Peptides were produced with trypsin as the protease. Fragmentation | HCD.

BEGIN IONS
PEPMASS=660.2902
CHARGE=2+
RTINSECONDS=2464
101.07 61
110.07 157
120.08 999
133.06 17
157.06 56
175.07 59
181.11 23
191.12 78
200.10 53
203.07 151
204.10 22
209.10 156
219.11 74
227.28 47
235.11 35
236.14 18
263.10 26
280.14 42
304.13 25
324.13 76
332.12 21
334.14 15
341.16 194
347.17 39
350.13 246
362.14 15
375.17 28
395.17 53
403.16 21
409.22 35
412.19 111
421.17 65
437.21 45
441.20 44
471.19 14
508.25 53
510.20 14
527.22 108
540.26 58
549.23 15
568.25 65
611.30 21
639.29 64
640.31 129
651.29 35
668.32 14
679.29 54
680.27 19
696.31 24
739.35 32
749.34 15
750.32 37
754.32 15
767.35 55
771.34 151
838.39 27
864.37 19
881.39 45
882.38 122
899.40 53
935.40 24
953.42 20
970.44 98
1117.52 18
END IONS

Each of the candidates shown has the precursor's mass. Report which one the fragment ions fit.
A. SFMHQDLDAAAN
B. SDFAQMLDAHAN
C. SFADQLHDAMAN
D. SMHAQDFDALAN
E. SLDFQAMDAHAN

B fits best. The b and y ions that match come to 3 for A, 15 for B, 7 for C, 2 for D and 5 for E.

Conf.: secure, 99%
Ions assigned: y1 at 133.06, y2 at 204.10, y3 at 341.16, y4 at 412.19, y5 at 527.22, y6 at 640.31, y7 at 771.34, y8 at 899.40, y9 at 970.44, y10 at 1117.52, b2 at 203.07, b3 at 350.13, b4 at 421.17, b5 at 549.23, b6 at 680.27, y3-NH3 at 324.13, y4-NH3 at 395.17, y5-NH3 at 510.20, y7-NH3 at 754.32, y8-H2O at 881.39, y8-NH3 at 882.38, y8-H2O++ at 441.20, y9-NH3 at 953.42, b3-H2O at 332.12, b4-H2O at 403.16, a2 at 175.07, precursor-H2O++ at 651.29, AH-CO internal at 181.11, FA-CO internal at 191.12, AQ internal at 200.10, AH internal at 209.10, FA internal at 219.11, DF-CO internal at 235.11, DF internal at 263.10, AHA internal at 280.14, DFA internal at 334.14, FAQ internal at 347.17, LDAH internal at 437.21, Imm-Q at 101.07, Imm-H at 110.07, Imm-F at 120.08